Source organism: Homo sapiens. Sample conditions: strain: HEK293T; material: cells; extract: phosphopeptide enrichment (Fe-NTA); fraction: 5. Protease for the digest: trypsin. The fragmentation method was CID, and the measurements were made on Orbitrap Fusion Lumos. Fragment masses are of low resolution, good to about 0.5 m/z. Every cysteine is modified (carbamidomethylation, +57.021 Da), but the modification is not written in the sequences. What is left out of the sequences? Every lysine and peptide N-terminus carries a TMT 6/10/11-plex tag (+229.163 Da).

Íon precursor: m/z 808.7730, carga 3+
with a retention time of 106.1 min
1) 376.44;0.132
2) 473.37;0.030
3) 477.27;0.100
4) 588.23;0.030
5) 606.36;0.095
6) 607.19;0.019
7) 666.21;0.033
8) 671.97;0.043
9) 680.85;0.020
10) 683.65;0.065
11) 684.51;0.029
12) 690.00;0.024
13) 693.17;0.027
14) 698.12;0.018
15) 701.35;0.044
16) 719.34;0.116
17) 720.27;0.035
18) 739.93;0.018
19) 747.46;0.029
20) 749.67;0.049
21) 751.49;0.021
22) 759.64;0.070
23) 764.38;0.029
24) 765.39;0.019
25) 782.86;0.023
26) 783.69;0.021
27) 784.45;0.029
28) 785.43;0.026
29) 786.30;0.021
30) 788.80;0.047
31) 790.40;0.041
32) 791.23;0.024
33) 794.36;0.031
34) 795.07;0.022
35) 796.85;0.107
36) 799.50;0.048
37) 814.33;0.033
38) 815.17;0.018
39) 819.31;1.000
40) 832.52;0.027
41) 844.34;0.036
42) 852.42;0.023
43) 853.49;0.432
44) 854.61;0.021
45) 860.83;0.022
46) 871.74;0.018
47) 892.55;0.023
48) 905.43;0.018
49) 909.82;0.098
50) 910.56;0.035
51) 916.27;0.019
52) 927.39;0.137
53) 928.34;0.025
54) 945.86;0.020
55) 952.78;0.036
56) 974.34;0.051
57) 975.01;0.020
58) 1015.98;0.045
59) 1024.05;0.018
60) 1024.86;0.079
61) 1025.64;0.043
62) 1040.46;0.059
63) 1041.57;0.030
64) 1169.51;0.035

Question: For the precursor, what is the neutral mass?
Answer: 2423.297 Da; that is (m/z − 1.00728) times 3.

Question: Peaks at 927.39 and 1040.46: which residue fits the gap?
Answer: It works out to 113.07, which fits leucine or isoleucine (L/I) (residue mass 113.08).

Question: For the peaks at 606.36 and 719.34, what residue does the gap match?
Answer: The gap amounts to 112.98; the matching residue is leucine or isoleucine (L/I) at residue mass 113.08.

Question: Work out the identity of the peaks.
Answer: y1 376.44, y2 477.27, y3 606.36, y4 719.34, y5 832.52, b6 927.39, b7 1040.46, b8 1169.51, b12^2 853.49, b13^2 909.82, b11^2 or y11-H2O^2 796.85, y3 isotope 607.19, y4 isotope 720.27, b6 isotope 928.34, b7 isotope 1041.57

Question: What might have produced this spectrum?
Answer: {"EVENLILENT(+79.97)QLLETK": "firm, 99%"}

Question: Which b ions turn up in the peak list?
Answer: b6, b7, b8, b12 and b13.

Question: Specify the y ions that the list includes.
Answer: y1, y2, y3, y4 and y5.

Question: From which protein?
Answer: C-Jun-amino-terminal kinase-interacting protein 4 (SPAG9, O60271), residues 409 to 424.